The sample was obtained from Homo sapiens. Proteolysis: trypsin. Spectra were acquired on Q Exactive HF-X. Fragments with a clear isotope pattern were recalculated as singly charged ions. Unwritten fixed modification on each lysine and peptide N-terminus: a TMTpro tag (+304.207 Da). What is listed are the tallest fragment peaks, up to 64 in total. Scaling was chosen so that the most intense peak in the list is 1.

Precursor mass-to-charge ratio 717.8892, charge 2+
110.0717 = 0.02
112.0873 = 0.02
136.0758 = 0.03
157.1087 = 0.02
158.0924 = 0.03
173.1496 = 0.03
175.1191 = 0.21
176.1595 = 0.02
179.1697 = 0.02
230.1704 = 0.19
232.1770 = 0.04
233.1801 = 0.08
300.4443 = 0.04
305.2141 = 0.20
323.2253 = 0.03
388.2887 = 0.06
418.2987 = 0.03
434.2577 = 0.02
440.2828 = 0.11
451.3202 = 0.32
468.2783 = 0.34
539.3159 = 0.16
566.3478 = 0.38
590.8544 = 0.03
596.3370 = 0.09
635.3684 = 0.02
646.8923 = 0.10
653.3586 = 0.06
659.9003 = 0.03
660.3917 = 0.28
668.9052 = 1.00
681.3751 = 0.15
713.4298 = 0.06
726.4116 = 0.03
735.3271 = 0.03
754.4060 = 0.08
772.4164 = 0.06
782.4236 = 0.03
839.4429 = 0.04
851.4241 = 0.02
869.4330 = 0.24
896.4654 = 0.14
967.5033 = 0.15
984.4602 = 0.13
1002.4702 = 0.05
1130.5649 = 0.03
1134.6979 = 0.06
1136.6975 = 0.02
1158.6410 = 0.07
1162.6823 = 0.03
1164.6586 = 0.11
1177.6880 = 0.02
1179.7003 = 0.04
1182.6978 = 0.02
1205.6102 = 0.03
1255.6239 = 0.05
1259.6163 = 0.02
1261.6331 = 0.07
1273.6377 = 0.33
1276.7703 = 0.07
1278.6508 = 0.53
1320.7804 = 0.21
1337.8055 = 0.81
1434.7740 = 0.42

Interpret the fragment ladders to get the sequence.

Converting the precursor at m/z 717.8892 (2+) to neutral mass gives 1433.764 Da.

y series from the C-terminal end, starting value H2O + H+ (19.018):
y1 451.3202: +432.3024 = K(+304.21)
y2 566.3478: +115.0276 = D
y3 681.3751: +115.0273 = maybe D
y4 782.4236: +101.0485 = T
y5 839.4429: +57.0193 = G
y6 896.4654: +57.0225 = G
y7 967.5033: +71.0379 = A
End of the y ladder to MH+: 467.27 = Y with the terminal +304.21

b fragments, read from the N-terminus, starting with one proton (1.007):
b1 468.2783: +467.2710 = Y with the terminal +304.21
b2 539.3159: +71.0376 = A
b3 596.3370: +57.0211 = G
b4 653.3586: +57.0216 = G
b5 754.4060: +101.0474 = T
b6 869.4330: +115.0270 = maybe D
b7 984.4602: +115.0272 = D
From the end of the b ladder to the whole peptide (MH+, less water): 432.30 = K(+304.21)

Putting the steps together: YAGGT{115.0270}DK. This is not a full sequence.

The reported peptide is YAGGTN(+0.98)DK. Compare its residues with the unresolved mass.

- N(+0.98): calculated 115.027, observed 115.0270
Calculated mass 1433.765 Da; observed 1433.764 Da.

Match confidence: 99%
Identified fragments: y1 = 451.3202, y2 = 566.3478, y3 = 681.3751, y4 = 782.4236, y5 = 839.4429, y6 = 896.4654, y7 = 967.5033, b1 = 468.2783, b2 = 539.3159, b3 = 596.3370, b4 = 653.3586, b5 = 754.4060, b6 = 869.4330, b7 = 984.4602, b6-H2O = 851.4241, a1 = 440.2828, a5 = 726.4116, precursor = 1434.7740, imm(Y) = 136.0758, tag ion = 305.2141